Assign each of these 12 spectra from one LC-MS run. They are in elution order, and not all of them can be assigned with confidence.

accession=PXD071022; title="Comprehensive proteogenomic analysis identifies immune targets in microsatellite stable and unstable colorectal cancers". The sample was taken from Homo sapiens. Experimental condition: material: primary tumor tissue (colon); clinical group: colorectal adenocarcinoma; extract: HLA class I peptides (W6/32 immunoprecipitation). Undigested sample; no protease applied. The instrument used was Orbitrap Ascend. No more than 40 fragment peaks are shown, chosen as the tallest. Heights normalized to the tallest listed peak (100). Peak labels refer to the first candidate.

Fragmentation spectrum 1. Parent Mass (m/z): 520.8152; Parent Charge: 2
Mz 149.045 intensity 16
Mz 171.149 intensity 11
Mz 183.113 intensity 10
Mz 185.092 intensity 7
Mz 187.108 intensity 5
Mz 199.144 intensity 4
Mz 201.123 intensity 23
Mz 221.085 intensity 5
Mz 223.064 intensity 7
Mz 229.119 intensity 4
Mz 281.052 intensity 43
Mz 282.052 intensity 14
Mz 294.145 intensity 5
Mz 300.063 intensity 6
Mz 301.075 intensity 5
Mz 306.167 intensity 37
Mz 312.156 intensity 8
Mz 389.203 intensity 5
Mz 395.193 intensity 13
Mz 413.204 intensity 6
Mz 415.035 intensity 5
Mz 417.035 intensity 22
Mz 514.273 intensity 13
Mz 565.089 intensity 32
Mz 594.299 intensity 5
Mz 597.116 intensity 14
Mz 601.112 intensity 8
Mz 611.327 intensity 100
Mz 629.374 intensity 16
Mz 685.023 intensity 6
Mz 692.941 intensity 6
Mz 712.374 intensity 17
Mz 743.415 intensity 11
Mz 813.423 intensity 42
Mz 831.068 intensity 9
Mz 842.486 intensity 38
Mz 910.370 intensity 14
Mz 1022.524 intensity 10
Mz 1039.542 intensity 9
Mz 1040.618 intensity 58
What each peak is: y5 at 629.374, y6 +N at 743.415, y7 +V at 842.486, b2 +VV at 199.144, a2 at 171.149, precursor at 1040.618
Possible sequences:
* VVVNPQTKR: 65%
* other: 35%
Precursor neutral mass: 1039.616 Da

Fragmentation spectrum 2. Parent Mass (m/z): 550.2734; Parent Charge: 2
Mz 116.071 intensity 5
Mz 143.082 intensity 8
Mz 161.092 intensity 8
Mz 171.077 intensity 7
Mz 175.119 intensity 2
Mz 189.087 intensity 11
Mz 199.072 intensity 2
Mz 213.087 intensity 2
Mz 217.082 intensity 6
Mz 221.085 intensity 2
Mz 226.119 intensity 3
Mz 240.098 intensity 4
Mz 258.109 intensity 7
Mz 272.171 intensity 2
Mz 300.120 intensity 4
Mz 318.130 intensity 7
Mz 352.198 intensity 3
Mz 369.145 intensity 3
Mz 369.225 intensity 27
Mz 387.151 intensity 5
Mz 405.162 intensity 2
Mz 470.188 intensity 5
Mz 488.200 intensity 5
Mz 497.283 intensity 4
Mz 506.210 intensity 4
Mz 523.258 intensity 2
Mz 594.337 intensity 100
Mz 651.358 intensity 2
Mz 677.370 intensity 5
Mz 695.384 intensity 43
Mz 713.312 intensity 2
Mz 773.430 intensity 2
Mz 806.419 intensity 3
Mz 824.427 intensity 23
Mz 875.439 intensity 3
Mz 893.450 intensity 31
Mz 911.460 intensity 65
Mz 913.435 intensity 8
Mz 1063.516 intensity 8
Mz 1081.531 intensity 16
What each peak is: y1 +R at 175.119, y2 +P at 272.171, y3 +P at 369.225, y4 +Q at 497.283, y5 +P at 594.337, y6 +T at 695.384, y7 +E at 824.427, y8 +S at 911.460, b2 +ST at 189.087, b4 +SE at 405.162, b5 +T at 506.210, y3-NH3 at 352.198, y6-H2O at 677.370, y7-H2O at 806.419, y8-H2O at 893.450, b2-H2O at 171.077, b3-H2O at 258.109, b4-H2O at 387.151, b5-H2O at 488.200, b7-H2O at 713.312, a2 at 161.092, internal SE-H2O at 199.072, internal SE at 217.082, internal PQ at 226.119, internal TSE-H2O at 300.120, internal TSE at 318.130
Possible sequences:
* STSETPQPPR: 99%
Precursor neutral mass: 1098.532 Da

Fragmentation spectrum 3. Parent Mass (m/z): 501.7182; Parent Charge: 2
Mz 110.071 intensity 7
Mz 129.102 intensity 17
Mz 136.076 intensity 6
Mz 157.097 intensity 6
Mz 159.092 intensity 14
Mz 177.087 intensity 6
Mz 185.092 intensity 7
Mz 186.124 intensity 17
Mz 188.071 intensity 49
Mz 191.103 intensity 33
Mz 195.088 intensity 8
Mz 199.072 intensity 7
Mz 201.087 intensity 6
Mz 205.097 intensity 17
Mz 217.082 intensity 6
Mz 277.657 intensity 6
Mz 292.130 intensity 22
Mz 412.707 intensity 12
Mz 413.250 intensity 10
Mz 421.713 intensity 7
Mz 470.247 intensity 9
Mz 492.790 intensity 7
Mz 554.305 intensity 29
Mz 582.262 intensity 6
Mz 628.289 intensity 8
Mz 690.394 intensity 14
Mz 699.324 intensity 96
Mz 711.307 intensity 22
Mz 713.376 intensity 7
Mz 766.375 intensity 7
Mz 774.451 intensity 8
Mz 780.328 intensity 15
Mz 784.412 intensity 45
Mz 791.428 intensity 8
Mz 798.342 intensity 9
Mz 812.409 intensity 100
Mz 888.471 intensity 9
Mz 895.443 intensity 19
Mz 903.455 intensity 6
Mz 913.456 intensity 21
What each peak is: y1 +W at 205.097, y2 +S at 292.130, b2 +GH at 195.088, b6 at 582.262, b7 +E at 711.307, b8 +S at 798.342, b8-H2O at 780.328, immonium H at 110.071, immonium W at 159.092
Possible sequences:
* GHQTSAESW: 99%
Precursor neutral mass: 1001.422 Da

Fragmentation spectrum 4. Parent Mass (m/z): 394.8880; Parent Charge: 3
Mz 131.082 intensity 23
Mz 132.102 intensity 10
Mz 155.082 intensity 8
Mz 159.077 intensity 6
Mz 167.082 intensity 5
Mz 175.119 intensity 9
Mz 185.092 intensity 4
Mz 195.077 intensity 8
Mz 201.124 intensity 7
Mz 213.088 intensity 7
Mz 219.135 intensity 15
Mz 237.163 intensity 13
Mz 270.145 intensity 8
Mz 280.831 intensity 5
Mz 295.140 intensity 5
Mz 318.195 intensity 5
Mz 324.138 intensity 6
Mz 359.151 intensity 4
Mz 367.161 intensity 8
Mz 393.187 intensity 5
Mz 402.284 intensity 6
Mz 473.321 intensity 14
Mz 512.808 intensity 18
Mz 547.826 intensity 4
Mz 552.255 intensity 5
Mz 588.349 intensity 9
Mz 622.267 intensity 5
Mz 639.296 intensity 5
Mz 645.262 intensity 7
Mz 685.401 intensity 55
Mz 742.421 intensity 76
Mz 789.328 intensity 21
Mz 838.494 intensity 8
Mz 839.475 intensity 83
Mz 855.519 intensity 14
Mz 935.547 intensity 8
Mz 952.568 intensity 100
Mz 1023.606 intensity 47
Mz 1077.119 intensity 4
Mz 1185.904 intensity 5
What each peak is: y1 +R at 175.119, y3 +KV at 402.284, y4 +A at 473.321, y4²⁺ at 237.163, y5 +D at 588.349, y6 +P at 685.401, y7 +G at 742.421, y8 +P at 839.475, y9 +I at 952.568, b2-H2O at 213.088, internal PG at 155.082, internal PGPD at 367.161
Possible sequences:
* ETIPGPDAKVR: 99%
Precursor neutral mass: 1181.642 Da

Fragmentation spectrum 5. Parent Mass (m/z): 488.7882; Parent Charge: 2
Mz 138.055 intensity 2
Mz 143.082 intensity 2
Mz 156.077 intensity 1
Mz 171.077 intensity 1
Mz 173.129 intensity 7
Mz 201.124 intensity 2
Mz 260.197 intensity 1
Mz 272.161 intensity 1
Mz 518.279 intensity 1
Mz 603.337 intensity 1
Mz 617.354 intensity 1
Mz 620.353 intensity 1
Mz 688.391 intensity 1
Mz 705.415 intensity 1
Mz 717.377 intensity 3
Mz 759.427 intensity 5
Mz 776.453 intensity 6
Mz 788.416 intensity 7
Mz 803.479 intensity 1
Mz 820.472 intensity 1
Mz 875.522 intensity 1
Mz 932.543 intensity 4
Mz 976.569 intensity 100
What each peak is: y6 at 705.415, y7 +A at 776.453, y8 +V at 875.522, b2 +TV at 201.124, b3 +A at 272.161, y4-NH3 at 518.279, y5-NH3 at 617.354, y6-NH3 at 688.391, y7-NH3 at 759.427, a2 at 173.129, precursor at 976.569
Possible sequences:
* TVAAVFRGR: 90%
Precursor neutral mass: 975.562 Da

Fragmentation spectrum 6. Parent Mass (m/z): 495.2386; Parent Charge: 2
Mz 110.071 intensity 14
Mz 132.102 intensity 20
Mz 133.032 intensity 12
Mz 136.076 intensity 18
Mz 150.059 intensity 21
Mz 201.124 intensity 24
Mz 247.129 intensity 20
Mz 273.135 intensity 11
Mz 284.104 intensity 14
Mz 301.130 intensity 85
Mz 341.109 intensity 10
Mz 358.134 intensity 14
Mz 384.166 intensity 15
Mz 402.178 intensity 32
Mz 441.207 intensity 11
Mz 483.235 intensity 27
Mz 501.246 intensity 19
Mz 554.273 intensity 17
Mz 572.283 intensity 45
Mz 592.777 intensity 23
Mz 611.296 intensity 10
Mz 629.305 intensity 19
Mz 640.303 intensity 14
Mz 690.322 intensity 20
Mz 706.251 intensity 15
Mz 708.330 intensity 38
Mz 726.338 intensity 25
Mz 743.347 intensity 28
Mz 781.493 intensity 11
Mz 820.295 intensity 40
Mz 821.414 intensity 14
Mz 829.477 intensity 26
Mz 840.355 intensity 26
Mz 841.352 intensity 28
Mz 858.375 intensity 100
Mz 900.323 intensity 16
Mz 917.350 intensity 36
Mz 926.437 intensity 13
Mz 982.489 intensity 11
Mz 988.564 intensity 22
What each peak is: y1 +I at 132.102, y2 +D at 247.129, b2 +YH at 301.130, b3 +T at 402.178, b4 +V at 501.246, b5 +A at 572.283, b6 +G at 629.305, b7 +N at 743.347, b8 +D at 858.375, b3-H2O at 384.166, b4-H2O at 483.235, b5-H2O at 554.273, b6-H2O at 611.296, b8-NH3 at 841.352, a2 at 273.135, internal TV at 201.124, internal AGND at 358.134, immonium H at 110.071, immonium Y at 136.076
Possible sequences:
* YHTVAGNDI: 99%
Precursor neutral mass: 988.463 Da

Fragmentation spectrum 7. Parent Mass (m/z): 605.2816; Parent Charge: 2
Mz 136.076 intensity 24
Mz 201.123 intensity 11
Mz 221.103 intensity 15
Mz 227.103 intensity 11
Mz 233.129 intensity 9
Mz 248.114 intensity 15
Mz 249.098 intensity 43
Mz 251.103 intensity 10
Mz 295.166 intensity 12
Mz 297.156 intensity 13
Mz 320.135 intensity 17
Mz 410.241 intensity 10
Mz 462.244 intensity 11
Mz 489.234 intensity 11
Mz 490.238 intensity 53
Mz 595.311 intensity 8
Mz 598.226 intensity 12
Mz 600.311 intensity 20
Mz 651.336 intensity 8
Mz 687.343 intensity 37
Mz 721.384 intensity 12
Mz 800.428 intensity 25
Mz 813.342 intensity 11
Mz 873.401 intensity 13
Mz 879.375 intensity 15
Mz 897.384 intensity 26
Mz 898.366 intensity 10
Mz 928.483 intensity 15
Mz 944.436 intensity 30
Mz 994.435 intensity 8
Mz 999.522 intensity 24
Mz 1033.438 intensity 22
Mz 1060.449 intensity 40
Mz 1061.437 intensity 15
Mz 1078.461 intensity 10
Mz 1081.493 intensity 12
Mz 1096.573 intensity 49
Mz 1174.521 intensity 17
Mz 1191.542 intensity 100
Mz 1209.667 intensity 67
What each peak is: y2 +YI at 295.166, y5 +GKD at 595.311, y7 +YD at 873.401, y8 +A at 944.436, y9 +H at 1081.493, b9 at 1078.461, b2-H2O at 248.114, b2-NH3 at 249.098, b3-NH3 at 320.135, b5-NH3 at 598.226, b8-H2O at 897.384, b8-NH3 at 898.366, b9-H2O at 1060.449, b9-NH3 at 1061.437, immonium Y at 136.076
Possible sequences:
* QHAYDGKDYI: 99%
Precursor neutral mass: 1208.549 Da

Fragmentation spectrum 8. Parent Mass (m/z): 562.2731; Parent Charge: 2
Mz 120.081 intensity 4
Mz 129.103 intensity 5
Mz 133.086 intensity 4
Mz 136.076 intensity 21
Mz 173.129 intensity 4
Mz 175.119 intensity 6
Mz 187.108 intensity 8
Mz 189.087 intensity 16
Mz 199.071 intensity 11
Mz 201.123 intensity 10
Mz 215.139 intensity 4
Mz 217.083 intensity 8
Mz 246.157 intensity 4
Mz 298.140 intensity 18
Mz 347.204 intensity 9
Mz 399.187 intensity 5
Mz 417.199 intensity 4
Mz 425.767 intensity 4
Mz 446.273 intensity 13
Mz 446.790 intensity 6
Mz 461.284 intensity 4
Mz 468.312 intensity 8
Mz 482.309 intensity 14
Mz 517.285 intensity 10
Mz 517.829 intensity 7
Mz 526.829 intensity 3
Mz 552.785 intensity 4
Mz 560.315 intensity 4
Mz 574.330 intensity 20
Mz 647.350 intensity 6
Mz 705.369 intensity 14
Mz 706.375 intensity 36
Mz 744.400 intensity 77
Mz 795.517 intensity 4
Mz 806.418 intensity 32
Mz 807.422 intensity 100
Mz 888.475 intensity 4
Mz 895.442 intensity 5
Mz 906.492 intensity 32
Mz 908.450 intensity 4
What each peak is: y1 +R at 175.119, y2 +A at 246.157, y5 +ISN at 560.315, y6 +S at 647.350, y7 +P at 744.400, b2 +DT at 217.083, b2-H2O at 199.071, a2 at 189.087, immonium Y at 136.076
Possible sequences:
* DTYPSISNAR: 99%
Precursor neutral mass: 1122.532 Da
Apparently also in the isolation window: DTVTMQVTAR [z=2] - y3 at 347.204, b4 at 417.199, y4 at 446.273, y5 at 574.330, y6 at 705.369, y7 at 806.418

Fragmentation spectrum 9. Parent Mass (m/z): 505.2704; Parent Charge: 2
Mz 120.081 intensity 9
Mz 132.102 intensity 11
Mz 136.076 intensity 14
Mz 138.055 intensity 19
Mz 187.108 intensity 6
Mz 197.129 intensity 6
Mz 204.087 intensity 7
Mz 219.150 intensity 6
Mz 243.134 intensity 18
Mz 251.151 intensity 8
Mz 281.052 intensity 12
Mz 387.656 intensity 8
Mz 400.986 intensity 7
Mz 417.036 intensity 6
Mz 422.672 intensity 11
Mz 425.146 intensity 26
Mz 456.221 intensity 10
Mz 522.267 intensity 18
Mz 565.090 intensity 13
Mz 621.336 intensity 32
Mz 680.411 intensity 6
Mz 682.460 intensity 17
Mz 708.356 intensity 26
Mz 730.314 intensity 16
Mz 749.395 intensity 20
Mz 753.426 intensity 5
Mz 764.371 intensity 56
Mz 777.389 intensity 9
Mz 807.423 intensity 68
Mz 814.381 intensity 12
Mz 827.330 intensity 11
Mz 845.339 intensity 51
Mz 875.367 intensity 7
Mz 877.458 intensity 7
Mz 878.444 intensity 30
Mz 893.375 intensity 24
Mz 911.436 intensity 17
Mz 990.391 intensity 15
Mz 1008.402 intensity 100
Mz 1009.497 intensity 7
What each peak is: y1 +L at 132.102, b2 +IH at 251.151, b5 +EAA at 522.267, b6 +V at 621.336, b7 +Q at 749.395, b8 +E at 878.444, y2-H2O at 243.134
Possible sequences:
* IHEAAVQEL: 99%
Precursor neutral mass: 1008.526 Da

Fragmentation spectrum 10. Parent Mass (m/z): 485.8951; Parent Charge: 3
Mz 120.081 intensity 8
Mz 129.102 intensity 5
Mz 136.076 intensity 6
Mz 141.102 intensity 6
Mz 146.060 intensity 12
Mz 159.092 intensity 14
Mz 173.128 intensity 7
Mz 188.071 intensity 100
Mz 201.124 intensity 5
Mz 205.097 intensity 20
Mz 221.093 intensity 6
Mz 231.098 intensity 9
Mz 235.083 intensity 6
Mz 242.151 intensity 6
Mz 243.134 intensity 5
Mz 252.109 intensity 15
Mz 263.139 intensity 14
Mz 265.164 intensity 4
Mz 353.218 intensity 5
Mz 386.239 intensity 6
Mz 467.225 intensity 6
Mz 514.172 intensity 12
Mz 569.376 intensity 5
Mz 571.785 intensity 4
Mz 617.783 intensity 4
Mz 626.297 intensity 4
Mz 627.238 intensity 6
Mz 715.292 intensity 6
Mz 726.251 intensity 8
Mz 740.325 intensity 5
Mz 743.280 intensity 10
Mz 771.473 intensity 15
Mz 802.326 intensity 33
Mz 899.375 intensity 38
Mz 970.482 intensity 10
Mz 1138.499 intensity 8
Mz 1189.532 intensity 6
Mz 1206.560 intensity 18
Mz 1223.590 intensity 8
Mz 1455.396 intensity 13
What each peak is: y1 +W at 205.097, b2 +NH at 252.109, b4 +M(ox)D at 514.172, b6 +PD at 726.251, b10 at 1138.499, b11²⁺ +L at 626.297, b2-NH3 at 235.083, b11-NH3²⁺ at 617.783, immonium W at 159.092
Possible sequences:
* NHM(ox)DPDKLNGLW: 90%
Precursor neutral mass: 1454.663 Da

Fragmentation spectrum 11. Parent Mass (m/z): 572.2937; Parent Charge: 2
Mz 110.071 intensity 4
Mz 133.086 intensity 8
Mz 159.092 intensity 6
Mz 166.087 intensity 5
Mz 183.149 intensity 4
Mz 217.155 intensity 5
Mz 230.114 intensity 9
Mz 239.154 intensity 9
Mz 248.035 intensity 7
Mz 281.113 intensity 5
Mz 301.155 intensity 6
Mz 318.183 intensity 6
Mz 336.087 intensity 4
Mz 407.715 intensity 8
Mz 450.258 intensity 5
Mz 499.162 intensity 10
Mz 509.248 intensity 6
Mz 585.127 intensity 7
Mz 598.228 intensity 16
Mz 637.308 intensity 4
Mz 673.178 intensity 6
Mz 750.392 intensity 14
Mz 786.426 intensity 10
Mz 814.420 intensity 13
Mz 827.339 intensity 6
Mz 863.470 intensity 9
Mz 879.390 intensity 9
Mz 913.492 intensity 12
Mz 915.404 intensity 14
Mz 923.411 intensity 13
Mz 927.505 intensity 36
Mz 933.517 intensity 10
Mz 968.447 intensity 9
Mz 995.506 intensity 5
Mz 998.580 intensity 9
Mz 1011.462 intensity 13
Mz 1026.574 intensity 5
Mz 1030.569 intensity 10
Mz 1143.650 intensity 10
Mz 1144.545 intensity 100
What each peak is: y1 +F at 166.087, y2 +D at 281.113, b5 at 509.248, b6 +Q at 637.308, b7 +L at 750.392, b8 +I at 863.470, immonium H at 110.071
Possible sequences:
* SHQGVQLIDF: 90%
Precursor neutral mass: 1142.573 Da

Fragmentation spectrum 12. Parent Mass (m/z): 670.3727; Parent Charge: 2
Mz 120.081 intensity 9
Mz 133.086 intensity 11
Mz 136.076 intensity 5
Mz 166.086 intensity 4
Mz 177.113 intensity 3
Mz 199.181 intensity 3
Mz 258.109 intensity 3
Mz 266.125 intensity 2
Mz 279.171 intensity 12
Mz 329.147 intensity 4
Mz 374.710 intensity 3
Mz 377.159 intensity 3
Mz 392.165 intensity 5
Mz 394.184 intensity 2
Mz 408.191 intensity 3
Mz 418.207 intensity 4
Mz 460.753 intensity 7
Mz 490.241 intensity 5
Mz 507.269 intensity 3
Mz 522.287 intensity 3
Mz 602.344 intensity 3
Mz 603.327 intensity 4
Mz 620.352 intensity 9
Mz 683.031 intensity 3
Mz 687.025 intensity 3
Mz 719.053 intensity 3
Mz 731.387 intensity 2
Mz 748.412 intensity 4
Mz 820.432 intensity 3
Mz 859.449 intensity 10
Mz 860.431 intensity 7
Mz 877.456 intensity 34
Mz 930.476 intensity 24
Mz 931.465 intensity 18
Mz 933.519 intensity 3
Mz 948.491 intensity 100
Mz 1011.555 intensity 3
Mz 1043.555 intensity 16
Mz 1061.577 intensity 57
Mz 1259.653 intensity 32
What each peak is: y1 +F at 166.086, y2 +I at 279.171, b2 +QH at 266.125, b3 +Q at 394.184, b4 +L at 507.269, b5 +I at 620.352, b6 +Q at 748.412, b6²⁺ at 374.710, b7 +E at 877.456, b8 +A at 948.491, b9 +L at 1061.577, b3-NH3 at 377.159, b4-NH3 at 490.241, b5-H2O at 602.344, b5-NH3 at 603.327, b6-NH3 at 731.387, b7-H2O at 859.449, b7-NH3 at 860.431, b8-H2O at 930.476, b8-NH3 at 931.465, b9-H2O²⁺ at 522.287, internal QE at 258.109, internal QEA at 329.147, immonium F at 120.081
Possible sequences:
* QHQLIQEALIF: 99%
Precursor neutral mass: 1338.731 Da